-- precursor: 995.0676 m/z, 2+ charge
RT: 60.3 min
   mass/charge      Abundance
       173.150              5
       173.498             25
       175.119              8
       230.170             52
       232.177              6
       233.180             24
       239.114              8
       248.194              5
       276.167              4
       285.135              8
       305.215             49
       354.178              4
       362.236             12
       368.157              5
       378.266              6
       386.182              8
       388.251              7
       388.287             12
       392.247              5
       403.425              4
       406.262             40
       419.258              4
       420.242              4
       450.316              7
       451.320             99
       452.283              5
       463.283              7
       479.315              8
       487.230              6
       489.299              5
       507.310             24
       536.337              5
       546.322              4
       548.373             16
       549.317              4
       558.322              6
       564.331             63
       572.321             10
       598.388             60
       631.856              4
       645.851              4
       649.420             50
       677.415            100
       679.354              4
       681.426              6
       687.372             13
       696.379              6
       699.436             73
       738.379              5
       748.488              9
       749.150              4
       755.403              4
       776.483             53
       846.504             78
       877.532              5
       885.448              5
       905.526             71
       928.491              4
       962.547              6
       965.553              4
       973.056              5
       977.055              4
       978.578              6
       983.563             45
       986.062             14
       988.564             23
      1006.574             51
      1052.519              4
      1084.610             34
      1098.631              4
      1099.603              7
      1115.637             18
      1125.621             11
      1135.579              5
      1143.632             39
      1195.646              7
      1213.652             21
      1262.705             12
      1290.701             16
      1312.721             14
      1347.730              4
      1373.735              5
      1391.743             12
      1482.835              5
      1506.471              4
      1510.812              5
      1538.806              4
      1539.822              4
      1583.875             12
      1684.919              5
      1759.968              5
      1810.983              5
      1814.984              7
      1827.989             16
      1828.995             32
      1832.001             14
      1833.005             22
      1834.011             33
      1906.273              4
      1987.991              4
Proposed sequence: (tmtpro)-TTGIVETHFTFK(tmtpro) (confidence 0.99)
Modifications: a TMTpro tag on the N-terminus and a TMTpro tag on K12
Precursor mass error: -1.1 ppm
Share of listed intensity explained: 74%
Bonds covered: 11 of 11
Neutral mass: 1988.121 Da
Identified fragments: 451.320 = y1, 598.388 = y2, 699.436 = y3, 846.504 = y4, 983.563 = y5, 1084.610 = y6, 1213.652 = y7, 1312.721 = y8, 1482.835 = y10, 1583.875 = y11, 406.262 = b1, 507.310 = b2, 564.331 = b3, 677.415 = b4, 776.483 = b5, 905.526 = b6, 1006.574 = b7, 1143.632 = b8, 572.321 = b8 2+, 1290.701 = b9, 645.851 = b9 2+, 1391.743 = b10, 696.379 = b10 2+, 1538.806 = b11, 681.426 = y3-H2O, 965.553 = y5-H2O, 1195.646 = y7-H2O, 489.299 = b2-H2O, 546.322 = b3-H2O, 988.564 = b7-H2O, 1125.621 = b8-H2O, 1373.735 = b10-H2O, 687.372 = b10-H2O 2+, 378.266 = a1, 479.315 = a2, 536.337 = a3, 649.420 = a4, 748.488 = a5, 877.532 = a6, 978.578 = a7, 1115.637 = a8, 1262.705 = a9, 1510.812 = a11, 986.062 = p-H2O 2+, 239.114 = int(TH), 285.135 = int(HF), 368.157 = int(ETH), 386.182 = int(THF), 487.230 = int(THFT), 305.215 = cleaved tag, 1539.822 = b11 isotope

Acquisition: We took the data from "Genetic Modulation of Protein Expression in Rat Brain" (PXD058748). Origin (species): Rattus norvegicus. Conditions of this sample: material: whole brain. Digest: trypsin. Instrument used: Orbitrap Fusion. Fragmentation used: HCD.